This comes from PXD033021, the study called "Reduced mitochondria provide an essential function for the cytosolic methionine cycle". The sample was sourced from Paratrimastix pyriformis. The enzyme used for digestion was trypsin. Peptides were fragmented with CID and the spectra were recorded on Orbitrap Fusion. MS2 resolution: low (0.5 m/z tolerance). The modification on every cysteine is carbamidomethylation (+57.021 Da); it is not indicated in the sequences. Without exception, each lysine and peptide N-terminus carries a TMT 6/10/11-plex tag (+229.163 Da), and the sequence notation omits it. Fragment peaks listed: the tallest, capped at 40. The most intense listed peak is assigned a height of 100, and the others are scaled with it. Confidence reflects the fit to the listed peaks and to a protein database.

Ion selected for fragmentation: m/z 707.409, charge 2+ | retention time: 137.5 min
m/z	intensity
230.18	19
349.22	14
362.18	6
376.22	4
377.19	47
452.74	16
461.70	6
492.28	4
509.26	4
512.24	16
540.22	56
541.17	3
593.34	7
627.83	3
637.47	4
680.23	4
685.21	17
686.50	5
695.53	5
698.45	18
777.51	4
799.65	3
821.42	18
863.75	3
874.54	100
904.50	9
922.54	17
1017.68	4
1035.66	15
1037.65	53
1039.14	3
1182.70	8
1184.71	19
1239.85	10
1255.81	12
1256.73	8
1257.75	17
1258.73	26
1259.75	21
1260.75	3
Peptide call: FYPAITLFGR
How sure: almost certain
Runners-up: n/a
Modified residues: only the fixed ones; Molecular formula: C67[13C]4H105N14[15N]O15; Monoisotopic mass: 1412.8019 Da; Bonds covered: 8 of 9; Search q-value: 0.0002; Source protein: WASH complex subunit 4 (PAPYR_618, A0ABQ8UUT7); Species: Paratrimastix pyriformis; Measured neutral mass: 1412.803 Da; Stretches of unproven order: A4-I5
Fragment assignments:
a1: 349.22
y3-NH3: 362.18
b1: 377.19
y4: 492.28
a2: 512.24
b2: 540.22
b2 iso1: 541.17
y5: 593.34
b3: 637.47
precursor-H2O++: 698.45
y7: 777.51
b5: 821.42
y8: 874.54
b6-H2O: 904.50
b6: 922.54
b7-H2O: 1017.68
b7: 1035.66
y9: 1037.65
b8: 1182.70
b9: 1239.85